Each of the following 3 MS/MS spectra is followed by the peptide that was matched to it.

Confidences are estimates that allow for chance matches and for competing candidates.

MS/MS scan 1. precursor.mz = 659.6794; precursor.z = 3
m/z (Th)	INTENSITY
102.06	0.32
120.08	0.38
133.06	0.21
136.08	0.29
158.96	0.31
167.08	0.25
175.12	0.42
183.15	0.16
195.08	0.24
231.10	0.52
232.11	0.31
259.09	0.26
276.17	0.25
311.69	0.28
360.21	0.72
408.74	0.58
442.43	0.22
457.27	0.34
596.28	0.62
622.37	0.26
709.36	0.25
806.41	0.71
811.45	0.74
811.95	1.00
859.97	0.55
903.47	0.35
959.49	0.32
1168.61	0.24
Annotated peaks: 175.12 [y1], 596.28 [y6], 709.36 [y7], 806.41 [y8], 903.47 [y9], 1168.61 [y12], 811.45 [y16++], 859.97 [y17++], 259.09 [b2], 959.49 [b9-H2O], 102.06 [a1], 231.10 [a2], 622.37 [int(PSLRPA)], 136.08 [imm. Y], 811.95 [y16++ M+1]
Peptide call: EEPPSLRPAPPPISGGGYR
Confidence: 90%
Formula: C88H137N25O27; Calculated monoisotopic mass: 1976.0116 Da; Precursor mass error: +2.4 ppm; Protein: Fibrinogen beta chain (Fgb, Q8K0E8); Residues whose order the peaks leave open: P4-R7, P8-P10, S14-Y18

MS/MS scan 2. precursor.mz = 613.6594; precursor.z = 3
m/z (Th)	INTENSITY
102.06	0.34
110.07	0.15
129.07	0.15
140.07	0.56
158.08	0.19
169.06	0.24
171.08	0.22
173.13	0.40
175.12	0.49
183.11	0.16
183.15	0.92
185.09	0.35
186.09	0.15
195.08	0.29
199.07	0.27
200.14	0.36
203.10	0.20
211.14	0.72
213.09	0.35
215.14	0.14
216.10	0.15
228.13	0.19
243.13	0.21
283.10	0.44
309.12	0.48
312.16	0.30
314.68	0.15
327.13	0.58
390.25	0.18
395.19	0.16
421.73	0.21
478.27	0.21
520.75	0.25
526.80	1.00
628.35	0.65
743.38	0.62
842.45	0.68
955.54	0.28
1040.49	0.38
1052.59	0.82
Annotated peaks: 175.12 [y1], 390.25 [y3], 628.35 [y5], 314.68 [y5++], 743.38 [y6], 842.45 [y7], 421.73 [y7++], 955.54 [y8], 478.27 [y8++], 1052.59 [y9], 526.80 [y9++], 213.09 [b2-H2O], 327.13 [b3-H2O], 102.06 [a1], 203.10 [a2], 183.15 [int(LP-CO)], 200.14 [int(NL-CO)], 211.14 [int(LP)], 215.14 [int(LE-CO)], 216.10 [int(TN)], 228.13 [int(NL)], 243.13 [int(LE)], 110.07 [imm. H]
Peptide call: ETNLESLPLVDTHSKR
Confidence: 90%
Formula: C78H131N23O28; Calculated monoisotopic mass: 1837.9534 Da; Precursor mass error: +1.6 ppm; Protein: Vimentin (Vim, P20152); Residues whose order the peaks leave open: E1-L7, T12-H13, S14-K15

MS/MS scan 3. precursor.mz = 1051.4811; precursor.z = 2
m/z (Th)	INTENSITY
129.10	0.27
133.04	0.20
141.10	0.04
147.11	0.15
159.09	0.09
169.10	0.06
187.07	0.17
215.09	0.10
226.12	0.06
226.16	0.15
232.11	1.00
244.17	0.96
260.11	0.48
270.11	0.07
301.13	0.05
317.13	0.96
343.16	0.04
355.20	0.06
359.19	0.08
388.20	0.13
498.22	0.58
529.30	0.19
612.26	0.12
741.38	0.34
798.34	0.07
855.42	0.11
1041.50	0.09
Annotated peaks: 147.11 [y1], 244.17 [y2], 359.19 [y3], 529.30 [y5], 741.38 [y7], 855.42 [y8], 1041.50 [y9], 260.11 [b2], 317.13 [b3], 129.10 [y1-H2O], 226.16 [y2-H2O], 133.04 [a1], 232.11 [a2], 187.07 [int(GE)], 270.11 [int(PDG)], 301.13 [int(WN)], 343.16 [int(GVGE)], 498.22 [int(PDGID)], 159.09 [imm. W]
Peptide call: C(cam)VGVGESDGSIWNPDGIDPK
Confidence: 90%
Formula: C89H136N24O33S; Calculated monoisotopic mass: 2100.9422 Da; Precursor mass error: +2.6 ppm; Protein: Glutamate dehydrogenase 1, mitochondrial (Glud1, P26443); Residues whose order the peaks leave open: C1-V2, V4-I11, P14-D15, G16-I17

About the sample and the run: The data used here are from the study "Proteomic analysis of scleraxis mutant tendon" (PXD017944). The sample comes from Mus musculus. The protease used was trypsin. The data come from Q Exactive.